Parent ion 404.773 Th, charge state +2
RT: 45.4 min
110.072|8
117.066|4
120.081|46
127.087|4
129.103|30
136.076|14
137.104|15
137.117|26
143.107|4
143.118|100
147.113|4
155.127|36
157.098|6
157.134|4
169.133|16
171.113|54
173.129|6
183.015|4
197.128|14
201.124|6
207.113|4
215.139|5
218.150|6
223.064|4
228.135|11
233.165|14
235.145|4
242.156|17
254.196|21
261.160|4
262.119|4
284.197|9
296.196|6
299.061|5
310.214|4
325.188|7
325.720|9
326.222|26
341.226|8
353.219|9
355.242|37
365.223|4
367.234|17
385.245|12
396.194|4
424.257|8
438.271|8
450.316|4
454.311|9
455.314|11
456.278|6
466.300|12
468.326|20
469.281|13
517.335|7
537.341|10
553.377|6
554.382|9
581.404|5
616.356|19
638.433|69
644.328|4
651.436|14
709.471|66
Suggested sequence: VAGILTVK(+8), high, 99%
Monoisotopic mass: 807.5309 Da | Explained intensity: 53% | Backbone bonds with an ion: 7 of 7 | Protein: Aconitate hydratase, mitochondrial (ACO2, Q99798) | Location: 251-258 | Protein's organism: Homo sapiens | Measured neutral mass: 807.531 Da | Stretches of unproven order: none
Fragment annotation: {"137.117": "y_1-H2O", "143.118": "a_2", "155.127": "y_1", "171.113": "b_2", "173.129": "internal TV-CO", "197.128": "internal LT-H2O", "201.124": "internal TV", "215.139": "internal LT", "228.135": "b_3", "254.196": "y_2", "284.197": "internal GIL", "355.242": "y_3", "385.245": "internal GILT", "450.316": "y_4-H2O", "468.326": "y_4", "537.341": "b_6-H2O", "638.433": "y_6", "709.471": "y_7"}

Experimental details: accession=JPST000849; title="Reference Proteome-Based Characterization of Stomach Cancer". organism=Homo sapiens. Conditions of this sample: strain: SNU-1; material: cells; health: stomach cancer; fraction: fraction 7. The digestion used trypsin. The spectra come from Q Exactive, and fragmentation was by HCD.